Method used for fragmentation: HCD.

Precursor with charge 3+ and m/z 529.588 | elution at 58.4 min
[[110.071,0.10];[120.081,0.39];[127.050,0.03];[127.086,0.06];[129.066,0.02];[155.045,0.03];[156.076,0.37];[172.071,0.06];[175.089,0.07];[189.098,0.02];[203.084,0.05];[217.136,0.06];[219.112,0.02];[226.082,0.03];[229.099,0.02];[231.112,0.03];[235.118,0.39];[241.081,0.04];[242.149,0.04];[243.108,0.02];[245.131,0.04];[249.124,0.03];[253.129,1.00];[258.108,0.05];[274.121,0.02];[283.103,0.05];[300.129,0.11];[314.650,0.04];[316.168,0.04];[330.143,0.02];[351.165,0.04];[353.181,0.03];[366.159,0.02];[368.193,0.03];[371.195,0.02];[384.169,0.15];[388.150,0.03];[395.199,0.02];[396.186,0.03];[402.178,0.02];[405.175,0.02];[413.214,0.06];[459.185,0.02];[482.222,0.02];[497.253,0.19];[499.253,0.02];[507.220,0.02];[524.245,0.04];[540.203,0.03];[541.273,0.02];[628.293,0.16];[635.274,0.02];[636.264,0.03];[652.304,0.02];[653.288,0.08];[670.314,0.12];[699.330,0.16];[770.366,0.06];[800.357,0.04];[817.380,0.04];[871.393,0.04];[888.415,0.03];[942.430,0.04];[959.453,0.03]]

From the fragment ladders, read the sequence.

Precursor (3+) at m/z 529.588: neutral mass 1585.742 Da.

y-ion series, C-terminus onward, starting at 19.018 (water plus a proton):
y1 156.076: +137.058 = H
y2 253.129: +97.053 = P
y3 384.169: +131.040 = M
y4 497.253: +113.084 = L/I
y5 628.293: +131.040 = M
y6 699.330: +71.037 = A
y7 770.366: +71.036 = A
Step from the final y ion to the whole peptide (MH+): 816.38 = a gap of unknown composition

b ladder as read from the N-terminus, with a proton (1.007) as the base:
b2 172.071: +171.064 = possibly G + N
b3 300.129: +128.058 = Q
b4 413.214: +113.085 = L/I
b5 541.273: +128.059 = Q
b6 670.314: +129.041 = E
b7 817.380: +147.066 = F
b8 888.415: +71.035 = A
b9 959.453: +71.038 = A

Together the steps give [171.064]QLQEFAAMLMPH, with each open stretch written as its mass. Mass does not tell L from I, so L stands for either.

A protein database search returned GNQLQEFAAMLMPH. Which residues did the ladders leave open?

- GN: calculated 171.064, observed 171.064
Whole peptide: calculated 1585.738 Da, measured 1585.742.

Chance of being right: 0.99
Matched peaks: 253.129 [y(2)] | 120.081 [imm F] | 235.118 [y(2)-18] | 156.076 [y(1)] | 497.253 [y(4)] | 628.293 [y(5)] | 699.330 [y(6)] | 384.169 [y(3)] | 670.314 [b(6)] | 300.129 [b(3)] | 110.071 [imm H] | 653.288 [b(6)-17] | 175.089 [internal AM-28] | 172.071 [b(2)] | 770.366 [y(7)] | 217.136 [internal ML-28] | 413.214 [b(4)] | 203.084 [internal AM] | 283.103 [b(3)-17] | 258.108 [internal QE] | 800.357 [b(7)-17] | 316.168 [internal AML] | 242.149 [internal QL] | 942.430 [b(9)-17] | 817.380 [b(7)] | 314.650 [y(5)^2] | 871.393 [b(8)-17] | 524.245 [b(5)-17] | 245.131 [internal ML] | 155.045 [b(2)-17] | 959.453 [b(9)] | 353.181 [internal LQE-18] | 396.186 [b(4)-17] | 888.415 [b(8)] | 499.253 [internal QLQE] | 405.175 [internal QEF] | 652.304 [b(6)-18] | 274.121 [internal AAM] | 366.159 [y(3)-18] | 541.273 [b(5)] | 371.195 [internal LQE] | 219.112 [internal FA] | 243.108 [internal NQ] | 229.099 [internal MP] | 395.199 [b(4)-18]